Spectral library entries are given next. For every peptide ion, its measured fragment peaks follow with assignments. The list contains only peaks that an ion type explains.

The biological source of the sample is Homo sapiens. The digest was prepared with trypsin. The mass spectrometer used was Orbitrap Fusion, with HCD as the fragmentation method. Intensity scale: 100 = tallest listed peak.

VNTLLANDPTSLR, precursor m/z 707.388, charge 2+
175.12 | 10.50 y1; 214.12 | 16.96 b2; 297.15 | 21.63 b3-H2O; 311.17 | 6.25 internal NTL-H2O; 315.17 | 24.56 b3;
329.18 | 5.04 internal NTL; 410.24 | 6.85 b4-H2O; 414.20 | 8.11 internal LAND; 573.34 | 100.00 y5; 688.36 | 6.24 y6;
802.41 | 23.34 y7; 873.44 | 67.04 y8; 986.53 | 63.23 y9; 1099.61 | 15.22 y10; 1200.65 | 13.64 y11
Conf.: firm